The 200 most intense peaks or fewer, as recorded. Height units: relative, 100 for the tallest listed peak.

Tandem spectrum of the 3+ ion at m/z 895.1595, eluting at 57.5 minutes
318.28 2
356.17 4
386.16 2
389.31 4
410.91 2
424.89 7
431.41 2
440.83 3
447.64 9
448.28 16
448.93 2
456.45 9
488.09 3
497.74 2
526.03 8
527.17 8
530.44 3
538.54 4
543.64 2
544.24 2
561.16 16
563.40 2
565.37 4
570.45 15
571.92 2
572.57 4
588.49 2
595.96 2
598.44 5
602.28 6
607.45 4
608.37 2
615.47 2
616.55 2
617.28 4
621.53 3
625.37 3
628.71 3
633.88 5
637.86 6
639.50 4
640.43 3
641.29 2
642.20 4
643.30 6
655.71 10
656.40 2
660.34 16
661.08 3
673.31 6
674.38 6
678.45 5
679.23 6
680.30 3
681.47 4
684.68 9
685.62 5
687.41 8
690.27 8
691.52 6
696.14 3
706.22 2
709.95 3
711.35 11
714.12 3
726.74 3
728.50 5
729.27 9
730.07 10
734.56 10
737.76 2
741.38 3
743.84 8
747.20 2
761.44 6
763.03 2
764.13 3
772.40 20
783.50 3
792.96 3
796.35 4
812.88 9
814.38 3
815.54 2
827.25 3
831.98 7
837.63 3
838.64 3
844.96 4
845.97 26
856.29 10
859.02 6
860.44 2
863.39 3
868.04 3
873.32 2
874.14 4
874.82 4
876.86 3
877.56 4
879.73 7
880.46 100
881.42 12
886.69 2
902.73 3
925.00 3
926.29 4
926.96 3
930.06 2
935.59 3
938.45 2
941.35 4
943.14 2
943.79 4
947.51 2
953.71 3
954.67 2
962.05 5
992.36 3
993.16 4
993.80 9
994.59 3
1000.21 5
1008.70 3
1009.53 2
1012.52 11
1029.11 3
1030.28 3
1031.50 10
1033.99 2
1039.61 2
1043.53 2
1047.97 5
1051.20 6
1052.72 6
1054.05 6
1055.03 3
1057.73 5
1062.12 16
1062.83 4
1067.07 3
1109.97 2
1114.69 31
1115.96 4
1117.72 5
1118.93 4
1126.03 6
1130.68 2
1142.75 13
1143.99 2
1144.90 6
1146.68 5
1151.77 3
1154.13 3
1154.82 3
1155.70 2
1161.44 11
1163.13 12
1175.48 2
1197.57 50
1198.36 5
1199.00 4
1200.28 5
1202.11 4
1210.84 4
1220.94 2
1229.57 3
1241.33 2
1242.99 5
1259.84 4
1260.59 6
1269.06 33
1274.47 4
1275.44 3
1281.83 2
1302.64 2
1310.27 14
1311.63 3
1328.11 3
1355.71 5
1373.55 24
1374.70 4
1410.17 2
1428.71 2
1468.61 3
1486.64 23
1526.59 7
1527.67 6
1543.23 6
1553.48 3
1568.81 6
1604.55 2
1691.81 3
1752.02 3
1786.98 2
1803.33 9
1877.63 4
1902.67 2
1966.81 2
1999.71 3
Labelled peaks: 456.45 y4 | 570.45 y5 +N | 783.50 y7 +VN | 880.46 y8 +P | 993.80 y9 +L | 1197.57 y11 +GM[+15.9949] | 655.71 y12++ +L | 1012.52 y19++ | 1062.12 y20++ +V | 448.28 b4 | 561.16 b5 +I | 660.34 b6 +V | 1161.44 b11 | 1274.47 b12 +L | 1373.55 b13 +V | 687.41 b13++ | 1486.64 b14 +L | 772.40 b15++ +G | 845.97 b16++ +M[+15.9949] | 1114.69 b21++ | 1163.13 b22++ +P | 1269.06 b24++ +IV | 1031.50 b10-NH3 | 881.42 y8 isotope | 1275.44 b12 isotope | 1374.70 b13 isotope
Rank 1: DM[+15.9949]NAIVTADTILVLGM[+15.9949]LPVNNPIVK
Confidence: strong, 90%
PTMs: oxidation on M2 and oxidation on M16
Precursor error: +8.6 ppm
Matched intensity: 41%
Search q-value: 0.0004
Residues whose order the peaks leave open: D1-A4, T7-I11, V19-N20, I23-V24

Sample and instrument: The study covers Acetobacterium wieringae and Anaerotignum neopropionicum DSM 3847. Proteins were digested with trypsin. Fragment spectra were generated by CID and measured on LTQ Orbitrap. Low-resolution MS/MS; allow 0.5 m/z on fragment masses.